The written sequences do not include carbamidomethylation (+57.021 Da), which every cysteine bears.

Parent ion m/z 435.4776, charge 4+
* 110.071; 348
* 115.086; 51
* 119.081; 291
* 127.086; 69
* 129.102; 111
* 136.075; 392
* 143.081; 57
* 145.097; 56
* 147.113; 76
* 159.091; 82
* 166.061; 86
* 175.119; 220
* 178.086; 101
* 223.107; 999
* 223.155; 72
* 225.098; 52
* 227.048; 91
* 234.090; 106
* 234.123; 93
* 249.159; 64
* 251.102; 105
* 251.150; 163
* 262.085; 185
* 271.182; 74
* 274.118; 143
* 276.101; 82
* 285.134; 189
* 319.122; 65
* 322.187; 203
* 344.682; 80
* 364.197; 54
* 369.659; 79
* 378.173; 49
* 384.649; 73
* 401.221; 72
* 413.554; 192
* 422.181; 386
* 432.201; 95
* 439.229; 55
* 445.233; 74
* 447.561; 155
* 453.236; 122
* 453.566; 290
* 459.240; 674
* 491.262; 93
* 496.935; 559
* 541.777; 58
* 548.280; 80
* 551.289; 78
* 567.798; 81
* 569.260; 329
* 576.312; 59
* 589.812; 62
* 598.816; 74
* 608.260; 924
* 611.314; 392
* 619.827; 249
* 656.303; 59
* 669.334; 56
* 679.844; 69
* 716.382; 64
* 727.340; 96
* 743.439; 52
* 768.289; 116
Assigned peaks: 175.119 [y1]; 322.187 [y2]; 548.280 [y4]; 401.221 [y6^2+]; 576.312 [y9^2+]; 619.827 [y10^2+]; 413.554 [y10^3+]; 459.240 [y11^3+]; 344.682 [y11^4+]; 496.935 [y12^3+]; 551.289 [y13^3+]; 251.102 [b2]; 567.798 [y9-NH3^2+]; 611.314 [y10-NH3^2+]; 679.844 [y11-NH3^2+]; 223.107 [a2]; 223.155 [internal-LH-CO]; 225.098 [internal-HS]; 251.150 [internal-LH]; 110.071 [imm H]; 136.075 [imm Y]
What it could be:
1) SYLHSGHRPRPEFR (prob. 0.99)
Modified residues: none; Formula: C77H115N27O20; Monoisotopic mass: 1737.8812 Da; Precursor mass error: +0.1 ppm; Bonds covered: 9 of 13; Protein: Cytochrome c oxidase subunit 6A2, mitochondrial (COX6A2, Q02221); Location: 47-60; Precursor neutral mass: 1737.881 Da; Residues the ladder does not order: G6-R8, P9-R10, P11-E12

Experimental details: The sample derives from Homo sapiens. Recorded for this sample: clinical group: histologically normal; time: adult; material: heart; extract: SDS-PAGE gel protein fractionation; method: gel fractionation, LTQ Orbitrap Elite; fraction: 21. Fragmentation = HCD.